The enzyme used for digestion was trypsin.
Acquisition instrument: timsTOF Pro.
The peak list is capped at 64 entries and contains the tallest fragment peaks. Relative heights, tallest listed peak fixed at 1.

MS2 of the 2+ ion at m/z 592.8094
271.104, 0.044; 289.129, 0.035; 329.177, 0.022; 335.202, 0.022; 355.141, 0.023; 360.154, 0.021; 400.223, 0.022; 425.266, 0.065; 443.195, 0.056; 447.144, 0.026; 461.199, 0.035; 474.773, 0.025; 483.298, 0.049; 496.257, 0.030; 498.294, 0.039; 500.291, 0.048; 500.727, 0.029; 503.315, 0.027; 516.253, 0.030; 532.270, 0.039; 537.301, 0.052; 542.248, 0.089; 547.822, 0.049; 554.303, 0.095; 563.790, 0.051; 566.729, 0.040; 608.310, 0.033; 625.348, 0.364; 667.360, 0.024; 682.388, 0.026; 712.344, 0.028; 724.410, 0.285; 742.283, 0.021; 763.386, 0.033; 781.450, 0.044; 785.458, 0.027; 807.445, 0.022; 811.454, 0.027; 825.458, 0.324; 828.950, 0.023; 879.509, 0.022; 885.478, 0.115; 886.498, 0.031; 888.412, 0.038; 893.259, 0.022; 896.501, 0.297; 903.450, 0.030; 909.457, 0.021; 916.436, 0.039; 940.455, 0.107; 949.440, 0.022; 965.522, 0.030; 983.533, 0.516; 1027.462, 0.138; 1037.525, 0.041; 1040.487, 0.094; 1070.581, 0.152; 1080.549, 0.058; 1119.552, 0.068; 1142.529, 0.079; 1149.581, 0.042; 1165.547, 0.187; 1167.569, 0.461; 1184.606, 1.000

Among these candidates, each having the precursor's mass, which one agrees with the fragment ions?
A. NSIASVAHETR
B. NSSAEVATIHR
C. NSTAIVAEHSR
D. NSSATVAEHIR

D

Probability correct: 99%
Annotation: 425.266 y3, 554.303 y4, 625.348 y5, 724.410 y6, 825.458 y7, 896.501 y8, 983.533 y9, 1070.581 y10, 360.154 b4, 461.199 b5, 608.310 y5-NH3, 807.445 y7-H2O, 965.522 y9-H2O, 271.104 b3-H2O, 443.195 b5-H2O, 542.248 b6-H2O, 1184.606 p